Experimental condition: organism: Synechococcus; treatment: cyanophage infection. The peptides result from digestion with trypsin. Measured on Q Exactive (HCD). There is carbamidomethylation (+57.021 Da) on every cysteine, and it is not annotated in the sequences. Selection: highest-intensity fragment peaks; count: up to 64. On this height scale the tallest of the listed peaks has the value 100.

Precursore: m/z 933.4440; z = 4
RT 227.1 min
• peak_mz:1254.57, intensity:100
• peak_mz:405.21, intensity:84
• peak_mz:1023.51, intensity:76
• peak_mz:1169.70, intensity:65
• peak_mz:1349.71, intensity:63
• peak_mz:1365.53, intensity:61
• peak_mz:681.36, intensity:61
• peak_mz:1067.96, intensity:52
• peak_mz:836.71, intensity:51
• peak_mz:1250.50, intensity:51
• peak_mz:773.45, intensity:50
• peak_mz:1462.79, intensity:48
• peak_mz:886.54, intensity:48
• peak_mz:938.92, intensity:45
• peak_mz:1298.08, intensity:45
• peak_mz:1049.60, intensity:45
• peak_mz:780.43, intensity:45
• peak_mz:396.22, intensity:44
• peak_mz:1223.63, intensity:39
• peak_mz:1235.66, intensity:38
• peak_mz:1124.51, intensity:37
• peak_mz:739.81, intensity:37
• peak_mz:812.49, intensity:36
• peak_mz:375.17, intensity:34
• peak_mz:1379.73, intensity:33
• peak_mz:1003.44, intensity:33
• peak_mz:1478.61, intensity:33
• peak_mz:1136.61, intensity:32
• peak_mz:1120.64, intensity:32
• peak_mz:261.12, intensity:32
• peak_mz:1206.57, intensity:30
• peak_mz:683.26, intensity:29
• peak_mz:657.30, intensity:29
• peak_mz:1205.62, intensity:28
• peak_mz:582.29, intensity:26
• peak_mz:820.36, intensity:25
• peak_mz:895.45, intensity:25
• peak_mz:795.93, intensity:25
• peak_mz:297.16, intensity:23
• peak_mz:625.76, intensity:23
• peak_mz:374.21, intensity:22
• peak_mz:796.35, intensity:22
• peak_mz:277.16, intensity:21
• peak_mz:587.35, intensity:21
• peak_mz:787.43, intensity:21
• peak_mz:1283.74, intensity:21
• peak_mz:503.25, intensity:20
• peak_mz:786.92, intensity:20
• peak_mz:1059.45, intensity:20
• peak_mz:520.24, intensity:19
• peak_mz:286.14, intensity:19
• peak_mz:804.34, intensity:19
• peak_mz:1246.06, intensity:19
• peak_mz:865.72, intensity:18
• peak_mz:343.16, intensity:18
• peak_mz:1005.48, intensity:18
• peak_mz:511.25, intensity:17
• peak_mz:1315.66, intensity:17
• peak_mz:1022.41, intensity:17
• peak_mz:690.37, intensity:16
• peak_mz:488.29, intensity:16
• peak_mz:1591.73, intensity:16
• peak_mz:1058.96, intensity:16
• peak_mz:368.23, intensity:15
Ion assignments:
- y3, 405.21
- y4, 520.24
- y5, 657.30
- y6, 820.36
- y8, 1022.41
- y11, 1250.50
- y11^2, 625.76
- y12, 1365.53
- y12^2, 683.26
- y13, 1478.61
- y13^2, 739.81
- y14^2, 796.35
- y17^2, 938.92
- y18^2, 1003.44
- y19^2, 1067.96
- y20^2, 1124.51
- y22^2, 1254.57
- y22^3, 836.71
- y23^2, 1298.08
- y23^3, 865.72
- b4, 297.16
- b5, 396.22
- b6, 511.25
- b7, 582.29
- b8, 681.36
- b9, 780.43
- b10, 895.45
- b11, 1023.51
- b12, 1136.61
- b13, 1223.63
- y19-18^2, 1058.96
- y19-17^2, 1059.45
- y22-17^2, 1246.06
- b13-18, 1205.62
- a5, 368.23
- int. PY, 261.12
- int. YL, 277.16
- int. AVD, 286.14
- int. VDQ, 343.16
- int. PYL, 374.21
- int. PYLE, 503.25
Putative peptide: AGPAVDAVVDQISPYLEEGDLLIDGGNSDYHDTER
Confidence: very strong, 99%
Theoretical neutral mass: 3729.7282 Da
Matched intensity: 66%